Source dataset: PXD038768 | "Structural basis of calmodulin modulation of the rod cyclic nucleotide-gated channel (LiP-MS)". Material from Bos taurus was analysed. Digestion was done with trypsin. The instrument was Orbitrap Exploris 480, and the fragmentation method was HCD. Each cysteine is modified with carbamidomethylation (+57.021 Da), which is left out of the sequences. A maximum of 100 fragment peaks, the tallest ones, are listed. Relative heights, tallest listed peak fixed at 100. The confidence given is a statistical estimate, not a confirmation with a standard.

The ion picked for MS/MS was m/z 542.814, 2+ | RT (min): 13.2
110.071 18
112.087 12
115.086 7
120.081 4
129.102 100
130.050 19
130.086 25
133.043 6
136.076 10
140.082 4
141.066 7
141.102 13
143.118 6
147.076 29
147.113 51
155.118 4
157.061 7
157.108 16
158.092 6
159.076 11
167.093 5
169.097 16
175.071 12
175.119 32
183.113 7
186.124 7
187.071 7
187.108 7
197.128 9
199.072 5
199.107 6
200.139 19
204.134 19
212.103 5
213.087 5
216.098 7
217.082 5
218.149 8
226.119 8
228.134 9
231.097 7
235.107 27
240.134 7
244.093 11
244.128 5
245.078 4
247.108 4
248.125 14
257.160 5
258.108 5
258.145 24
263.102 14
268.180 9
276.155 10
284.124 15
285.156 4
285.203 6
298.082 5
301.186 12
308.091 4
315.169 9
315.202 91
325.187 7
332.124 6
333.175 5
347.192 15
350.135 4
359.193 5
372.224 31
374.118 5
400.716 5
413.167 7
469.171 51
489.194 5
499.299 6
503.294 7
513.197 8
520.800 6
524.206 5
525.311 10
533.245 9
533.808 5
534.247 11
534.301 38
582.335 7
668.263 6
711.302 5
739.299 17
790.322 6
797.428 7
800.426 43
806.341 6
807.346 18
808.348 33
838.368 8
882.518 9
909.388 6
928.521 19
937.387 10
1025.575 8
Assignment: RKPAETNLR
Confidence: 75%
Measured neutral mass: 1083.613 Da
Fragment ions: 800.426 = y7; 534.301 = parent-NH3²⁺; 175.119 = y1; 928.521 = y8; 157.108 = y1-H2O; 112.087 = immonium R-NH3; 268.180 = b2-NH3; 503.294 = y4; 582.335 = b5; 797.428 = b7; 158.092 = y1-NH3; 285.203 = b2; 400.716 = y7²⁺; 533.808 = parent-H2O²⁺